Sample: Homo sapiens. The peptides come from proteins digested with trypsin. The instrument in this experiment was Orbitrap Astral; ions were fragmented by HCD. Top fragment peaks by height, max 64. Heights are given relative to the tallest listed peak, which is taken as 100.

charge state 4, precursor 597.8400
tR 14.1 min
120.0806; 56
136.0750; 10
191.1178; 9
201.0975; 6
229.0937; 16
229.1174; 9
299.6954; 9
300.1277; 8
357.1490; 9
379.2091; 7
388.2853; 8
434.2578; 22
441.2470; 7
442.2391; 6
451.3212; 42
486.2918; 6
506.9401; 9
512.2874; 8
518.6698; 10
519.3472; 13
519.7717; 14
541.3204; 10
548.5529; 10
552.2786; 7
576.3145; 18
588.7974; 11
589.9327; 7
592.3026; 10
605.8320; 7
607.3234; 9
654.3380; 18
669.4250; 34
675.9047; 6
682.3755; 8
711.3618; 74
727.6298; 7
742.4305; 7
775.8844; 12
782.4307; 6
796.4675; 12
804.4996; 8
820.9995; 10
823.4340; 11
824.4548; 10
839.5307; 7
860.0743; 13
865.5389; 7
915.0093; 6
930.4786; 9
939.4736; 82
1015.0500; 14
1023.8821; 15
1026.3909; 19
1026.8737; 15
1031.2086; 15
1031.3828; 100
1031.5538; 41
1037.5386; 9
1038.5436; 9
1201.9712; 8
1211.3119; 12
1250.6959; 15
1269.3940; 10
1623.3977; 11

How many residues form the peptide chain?
A total of 17 residues.

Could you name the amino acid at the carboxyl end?
Lysine, symbol K.

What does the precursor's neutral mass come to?
M = (m/z − 1.00728) × 4 = 2387.331 Da.

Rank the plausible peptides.
[TMTpro]-EYGGLDVLVNNAGIAFK[TMTpro] - 99%

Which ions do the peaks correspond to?
- imm(F), 120.0806
- imm(Y), 136.0750
- y2^2+, 299.6954
- internal-NNA, 300.1277
- internal-NNAG, 357.1490
- b1, 434.2578
- internal-LVNN, 441.2470
- y1, 451.3212
- b3, 654.3380
- y3, 669.4250
- y10^2+, 675.9047
- b4, 711.3618
- b5, 824.4548
- y5, 839.5307
- b6, 939.4736
- b7, 1038.5436
- b9, 1250.6959